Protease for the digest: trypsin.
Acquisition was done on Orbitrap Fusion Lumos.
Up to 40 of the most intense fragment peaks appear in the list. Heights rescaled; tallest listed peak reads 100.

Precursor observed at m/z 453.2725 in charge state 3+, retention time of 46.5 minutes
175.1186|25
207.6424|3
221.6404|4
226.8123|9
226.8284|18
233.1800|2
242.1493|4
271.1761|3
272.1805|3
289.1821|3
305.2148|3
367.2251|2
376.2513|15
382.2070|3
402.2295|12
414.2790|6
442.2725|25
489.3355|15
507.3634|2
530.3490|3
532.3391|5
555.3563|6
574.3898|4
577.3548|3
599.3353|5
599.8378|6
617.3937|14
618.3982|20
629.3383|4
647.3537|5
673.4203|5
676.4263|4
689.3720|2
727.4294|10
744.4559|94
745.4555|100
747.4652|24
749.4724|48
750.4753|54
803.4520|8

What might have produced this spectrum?
1) [TMTpro]-HIPEFVRR (prob. 95%)

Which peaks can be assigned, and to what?
175.1186 = y1, 577.3548 = y4, 289.1821 = y4++, 803.4520 = y6, 402.2295 = y6++, 442.2725 = b1, 221.6404 = b1++, 555.3563 = b2, 689.3720 = y5-NH3, 414.2790 = a1, 305.2148 = intact tag

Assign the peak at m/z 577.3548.
The ion y4 gives the peak at m/z 577.3548; it corresponds to the last 4 residues (FVRR), charge 1+.

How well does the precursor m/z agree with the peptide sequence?
The error is +0.4 ppm, given a calculated m/z of 453.2723.

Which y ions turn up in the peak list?
y1, y4 and y6.